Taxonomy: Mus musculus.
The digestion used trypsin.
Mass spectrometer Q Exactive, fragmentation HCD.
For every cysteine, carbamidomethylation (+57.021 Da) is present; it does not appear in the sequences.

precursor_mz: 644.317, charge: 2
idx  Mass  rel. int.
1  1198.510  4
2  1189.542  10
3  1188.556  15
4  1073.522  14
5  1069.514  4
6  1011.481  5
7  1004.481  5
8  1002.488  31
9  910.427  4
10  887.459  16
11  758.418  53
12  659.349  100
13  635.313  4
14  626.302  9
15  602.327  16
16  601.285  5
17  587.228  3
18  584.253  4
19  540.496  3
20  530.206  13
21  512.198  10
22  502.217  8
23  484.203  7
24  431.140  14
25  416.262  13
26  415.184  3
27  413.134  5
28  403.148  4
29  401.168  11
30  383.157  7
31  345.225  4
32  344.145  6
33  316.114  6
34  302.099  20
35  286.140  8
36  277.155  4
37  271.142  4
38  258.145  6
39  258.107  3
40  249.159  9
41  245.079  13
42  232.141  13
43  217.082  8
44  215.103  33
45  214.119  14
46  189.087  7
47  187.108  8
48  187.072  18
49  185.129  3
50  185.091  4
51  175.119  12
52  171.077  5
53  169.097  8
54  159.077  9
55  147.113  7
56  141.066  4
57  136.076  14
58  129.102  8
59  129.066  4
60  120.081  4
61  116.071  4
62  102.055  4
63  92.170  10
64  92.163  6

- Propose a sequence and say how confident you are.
  VN[Deamidated]ADEVGGEALGR (0.99)

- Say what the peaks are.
  102.055 imm(E) | 159.077 internal N[Deamidated]A-CO | 175.119 y1 | 185.129 internal AL | 187.072 internal N[Deamidated]A | 187.108 a2 | 214.119 internal VGG | 215.103 b2 | 217.082 internal DE-CO | 232.141 y2 | 245.079 internal DE | 258.107 internal GEA | 258.145 a3 | 286.140 b3 | 302.099 internal N[Deamidated]AD | 316.114 internal ADE | 344.145 internal DEV | 345.225 y3 | 383.157 b4-H2O | 401.168 b4 | 415.184 internal ADEV | 416.262 y4 | 431.140 internal N[Deamidated]ADE | 502.217 a5 | 512.198 b5-H2O | 530.206 b5 | 602.327 y6 | 635.313 parent-H2O^2 | 659.349 y7 | 758.418 y8 | 887.459 y9 | 1002.488 y10 | 1073.522 y11 | 1188.556 y12